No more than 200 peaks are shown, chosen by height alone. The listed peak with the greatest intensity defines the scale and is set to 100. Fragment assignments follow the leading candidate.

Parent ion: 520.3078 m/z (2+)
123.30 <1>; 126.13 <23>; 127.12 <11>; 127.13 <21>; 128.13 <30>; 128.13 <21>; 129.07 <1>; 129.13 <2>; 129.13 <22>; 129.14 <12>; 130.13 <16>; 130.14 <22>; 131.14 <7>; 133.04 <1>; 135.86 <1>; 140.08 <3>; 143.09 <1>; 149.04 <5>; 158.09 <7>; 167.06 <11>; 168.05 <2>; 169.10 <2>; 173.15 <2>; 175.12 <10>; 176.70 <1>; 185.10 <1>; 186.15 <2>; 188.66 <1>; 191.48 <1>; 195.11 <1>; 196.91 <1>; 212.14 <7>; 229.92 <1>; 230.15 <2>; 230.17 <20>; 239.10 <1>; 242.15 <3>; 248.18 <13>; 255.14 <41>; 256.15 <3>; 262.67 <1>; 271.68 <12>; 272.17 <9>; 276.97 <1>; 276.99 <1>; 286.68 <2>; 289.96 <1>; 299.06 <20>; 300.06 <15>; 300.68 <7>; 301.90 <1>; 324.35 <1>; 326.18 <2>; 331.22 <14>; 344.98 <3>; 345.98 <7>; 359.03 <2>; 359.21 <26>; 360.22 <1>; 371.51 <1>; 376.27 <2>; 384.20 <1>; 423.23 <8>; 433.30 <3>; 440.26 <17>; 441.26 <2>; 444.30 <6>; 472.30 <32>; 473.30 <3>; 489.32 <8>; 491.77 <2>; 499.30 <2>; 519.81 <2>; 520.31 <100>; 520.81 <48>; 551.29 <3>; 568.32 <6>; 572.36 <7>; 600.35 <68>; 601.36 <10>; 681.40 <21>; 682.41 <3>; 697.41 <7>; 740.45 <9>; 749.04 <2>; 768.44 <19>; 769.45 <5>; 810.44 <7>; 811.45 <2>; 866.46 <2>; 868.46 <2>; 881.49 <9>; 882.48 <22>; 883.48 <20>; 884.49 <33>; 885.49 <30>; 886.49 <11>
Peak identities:
- y1 +R, 175.12
- y2 +P, 272.17
- y4 +PA, 440.26
- y5 +Q, 568.32
- y6 +I, 681.40
- b1 +(+229.16)-E, 359.21
- b2 +I, 472.30
- b3 +Q, 600.35
- b4 +P, 697.41
- b5 +A, 768.44
- y1-17, 158.09
- y2-17, 255.14
- y3-17, 326.18
- y4-17, 423.23
- y5-17, 551.29
- a1, 331.22
- a2, 444.30
- a3, 572.36
- a5, 740.45
- p^2+, 520.31
- int(PA), 169.10
- int(IQ), 242.15
- tag ion, 230.17
- reporter, 126.13
- reporter, 127.12
- reporter, 127.13
- reporter, 128.13
- reporter, 128.13
- reporter, 129.13
- reporter, 129.13
- reporter, 129.14
- reporter, 130.13
- reporter, 130.14
- reporter, 131.14
- y2-17 iso1, 256.15
- b1 iso1, 360.22
- y4 iso1, 441.26
- b2 iso1, 473.30
- p^2+ iso1, 520.81
- b3 iso1, 601.36
- y6 iso1, 682.41
- b5 iso1, 769.45
Matches:
1. (+229.16)-EIQPAPR 99%
PTMs: a TMT 6/10/11-plex tag on the N-terminus; Precursor error: -1.4 ppm; Share of listed intensity explained: 70%; Bonds covered: 6 of 6; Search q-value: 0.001; Protein's organism: Homo sapiens; Order not fixed by the main ion series: none

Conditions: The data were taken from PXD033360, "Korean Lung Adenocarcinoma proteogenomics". The material is from Homo sapiens. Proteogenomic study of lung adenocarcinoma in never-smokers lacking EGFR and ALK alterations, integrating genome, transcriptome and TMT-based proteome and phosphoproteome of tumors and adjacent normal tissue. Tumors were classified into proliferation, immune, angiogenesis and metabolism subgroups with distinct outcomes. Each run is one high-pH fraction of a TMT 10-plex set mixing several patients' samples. Conditions of this sample: material: lung tissue; clinical group: never-smoker lung adenocarcinoma without EGFR or ALK alteration; extract: tryptic peptides, high-pH reversed-phase fraction, global proteome; fraction: 1. The protease used was trypsin. Acquired on Q Exactive with HCD.